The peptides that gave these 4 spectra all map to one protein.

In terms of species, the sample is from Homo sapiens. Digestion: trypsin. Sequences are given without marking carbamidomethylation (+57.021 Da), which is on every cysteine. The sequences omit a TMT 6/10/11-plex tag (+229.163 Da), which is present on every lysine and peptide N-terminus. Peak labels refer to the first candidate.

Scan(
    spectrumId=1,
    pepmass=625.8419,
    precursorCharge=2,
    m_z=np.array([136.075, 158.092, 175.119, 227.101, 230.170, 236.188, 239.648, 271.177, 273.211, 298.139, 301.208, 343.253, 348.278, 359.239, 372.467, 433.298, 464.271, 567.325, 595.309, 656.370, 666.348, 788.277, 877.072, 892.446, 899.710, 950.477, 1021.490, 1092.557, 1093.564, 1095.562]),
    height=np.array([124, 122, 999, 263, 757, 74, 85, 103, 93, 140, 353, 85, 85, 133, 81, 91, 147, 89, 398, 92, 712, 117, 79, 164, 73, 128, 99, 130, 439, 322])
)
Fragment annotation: 136.075 immonium Y | 158.092 y1-NH3 | 175.119 y1 | 227.101 int(PE) | 230.170 intact tag | 271.177 y2-NH3 | 273.211 a1 | 298.139 int(APE) | 301.208 b1 | 359.239 y3 | 464.271 b2 | 567.325 a3 | 595.309 b3 | 656.370 y6 | 666.348 b4 | 892.446 b6 | 950.477 y8
Sequence: AYMAPEALR (confidence 0.99)

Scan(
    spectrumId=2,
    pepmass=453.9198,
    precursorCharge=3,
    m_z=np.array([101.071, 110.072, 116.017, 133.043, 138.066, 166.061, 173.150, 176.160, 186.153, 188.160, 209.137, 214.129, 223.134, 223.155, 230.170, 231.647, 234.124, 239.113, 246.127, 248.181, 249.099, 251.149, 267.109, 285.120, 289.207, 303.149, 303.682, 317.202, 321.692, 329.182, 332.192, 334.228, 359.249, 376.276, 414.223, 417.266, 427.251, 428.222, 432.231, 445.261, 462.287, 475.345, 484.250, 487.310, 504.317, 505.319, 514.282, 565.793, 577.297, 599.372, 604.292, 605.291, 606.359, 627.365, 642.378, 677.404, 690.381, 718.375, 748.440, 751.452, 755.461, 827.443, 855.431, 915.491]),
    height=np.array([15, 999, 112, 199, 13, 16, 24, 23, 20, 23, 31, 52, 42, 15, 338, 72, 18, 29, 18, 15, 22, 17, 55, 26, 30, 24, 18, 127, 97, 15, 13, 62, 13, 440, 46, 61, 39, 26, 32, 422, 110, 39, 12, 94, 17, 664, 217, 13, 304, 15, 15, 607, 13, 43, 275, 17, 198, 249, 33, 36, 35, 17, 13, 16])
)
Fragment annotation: 101.071 immonium Q | 110.072 immonium H | 133.043 immonium C(cam) | 223.155 int(LH-CO) | 230.170 intact tag | 239.113 int(HE-CO) | 249.099 int(HE-H2O) | 251.149 int(LH) | 267.109 int(HE) | 289.207 a1 | 317.202 b1 | 321.692 y3++ | 359.249 y1-NH3 | 376.276 y1 | 417.266 a2 | 427.251 b2-H2O | 428.222 b5++ | 445.261 b2 | 487.310 y2-H2O | 505.319 y2 | 577.297 a3 | 605.291 b3 | 642.378 y3 | 690.381 a4 | 718.375 b4 | 755.461 y4 | 827.443 a5 | 855.431 b5 | 915.491 y5
Sequence: SQCLHEK (confidence 0.99)

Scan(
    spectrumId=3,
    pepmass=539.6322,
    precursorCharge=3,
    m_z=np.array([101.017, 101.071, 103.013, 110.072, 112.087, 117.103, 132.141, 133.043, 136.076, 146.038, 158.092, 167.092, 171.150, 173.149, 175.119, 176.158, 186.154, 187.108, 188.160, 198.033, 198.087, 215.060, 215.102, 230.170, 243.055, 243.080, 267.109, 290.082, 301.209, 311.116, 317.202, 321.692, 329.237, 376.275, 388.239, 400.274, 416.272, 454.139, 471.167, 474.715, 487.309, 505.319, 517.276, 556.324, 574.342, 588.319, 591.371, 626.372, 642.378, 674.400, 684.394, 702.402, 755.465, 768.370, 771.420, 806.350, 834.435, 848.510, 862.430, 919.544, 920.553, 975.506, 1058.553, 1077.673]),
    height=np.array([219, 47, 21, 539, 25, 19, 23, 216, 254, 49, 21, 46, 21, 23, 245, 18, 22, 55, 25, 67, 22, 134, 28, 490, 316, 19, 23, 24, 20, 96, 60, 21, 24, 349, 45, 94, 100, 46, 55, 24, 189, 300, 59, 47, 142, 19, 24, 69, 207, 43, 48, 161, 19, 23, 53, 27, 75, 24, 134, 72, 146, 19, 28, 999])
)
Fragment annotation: 101.071 immonium Q | 110.072 immonium H | 133.043 immonium C(cam) | 230.170 intact tag | 317.202 b1 | 321.692 y3++ | 376.275 y1 | 416.272 b2 | 487.309 b3 | 505.319 y2 | 556.324 b4-H2O | 574.342 b4 | 642.378 y3 | 674.400 a5 | 684.394 b5-H2O | 702.402 b5 | 755.465 y4 | 834.435 a6 | 862.430 b6 | 975.506 b7
Sequence: SVASQCLHEK (confidence 0.99)

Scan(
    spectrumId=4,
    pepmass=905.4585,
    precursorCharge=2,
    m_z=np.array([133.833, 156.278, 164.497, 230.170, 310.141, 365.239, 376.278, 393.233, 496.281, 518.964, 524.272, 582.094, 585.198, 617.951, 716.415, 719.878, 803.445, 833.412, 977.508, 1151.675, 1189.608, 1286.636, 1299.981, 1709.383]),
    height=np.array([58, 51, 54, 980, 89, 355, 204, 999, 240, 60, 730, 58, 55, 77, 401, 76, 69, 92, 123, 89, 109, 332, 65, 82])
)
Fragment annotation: 230.170 intact tag | 310.141 int(PPD) | 365.239 a1 | 376.278 y1 | 393.233 b1 | 496.281 a2 | 524.272 b2 | 716.415 y4 | 803.445 y5 | 833.412 b5 | 977.508 y7 | 1189.608 y9 | 1286.636 y10
Sequence: YMPPDSSSPENK (confidence 0.99)

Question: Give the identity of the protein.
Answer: Interleukin-1 receptor-associated kinase 4 (IRAK4, Q9NWZ3).

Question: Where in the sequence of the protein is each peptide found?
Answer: YMPPDSSSPENK (145-156), AYMAPEALR (353-361), SVASQCLHEK (431-440), SQCLHEK (434-440).

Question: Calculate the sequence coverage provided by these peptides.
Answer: 31 of the 460 residues, or 7%.